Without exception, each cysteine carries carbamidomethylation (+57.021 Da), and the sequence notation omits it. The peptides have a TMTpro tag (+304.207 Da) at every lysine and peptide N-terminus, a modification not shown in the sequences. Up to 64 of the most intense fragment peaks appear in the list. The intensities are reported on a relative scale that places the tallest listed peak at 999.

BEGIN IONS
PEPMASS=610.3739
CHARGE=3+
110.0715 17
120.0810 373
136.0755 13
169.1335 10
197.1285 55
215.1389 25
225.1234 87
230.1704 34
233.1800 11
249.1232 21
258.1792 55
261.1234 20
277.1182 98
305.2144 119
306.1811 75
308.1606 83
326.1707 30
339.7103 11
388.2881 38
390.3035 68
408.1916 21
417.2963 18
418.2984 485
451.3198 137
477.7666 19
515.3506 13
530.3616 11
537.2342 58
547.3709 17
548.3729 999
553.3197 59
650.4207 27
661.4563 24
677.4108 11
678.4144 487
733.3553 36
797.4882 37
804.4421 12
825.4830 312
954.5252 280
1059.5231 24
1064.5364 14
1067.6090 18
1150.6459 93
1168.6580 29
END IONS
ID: IPYFELTIPK - confident, 99%
Mods: only the fixed ones
Molecular formula: C77[13C]14H143N13[15N]4O21
Calculated monoisotopic mass: 1828.0996 Da
Precursor error: +0.2 ppm
Bond coverage: 9 of 9
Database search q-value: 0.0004
Source protein: Apolipoprotein B-100 (APOB, A0A9F3QUS3)
Order taken from the database: none
Marked peaks: 120.0810 = imm F; 136.0755 = imm Y; 197.1285 = int LT-H2O; 215.1389 = int LT; 249.1232 = int FE-CO; 261.1234 = int PY; 277.1182 = int FE; 305.2144 = whole tag; 390.3035 = a1; 408.1916 = int PYF; 418.2984 = b1; 451.3198 = y1; 515.3506 = b2; 530.3616 = y2-H2O; 537.2342 = int PYFE; 548.3729 = y2; 650.4207 = a3; 661.4563 = y3; 678.4144 = b3; 797.4882 = a4; 825.4830 = b4; 954.5252 = b5; 1067.6090 = b6; 1150.6459 = b7-H2O; 1168.6580 = b7

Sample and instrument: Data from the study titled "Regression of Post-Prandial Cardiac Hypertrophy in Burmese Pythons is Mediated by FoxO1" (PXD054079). The sample was taken from Python bivittatus. Digest: trypsin. Analysis was carried out on Q Exactive HF-X. Peaks come from MaxQuant's processed lists, in which most multiply charged fragments are given as 1+.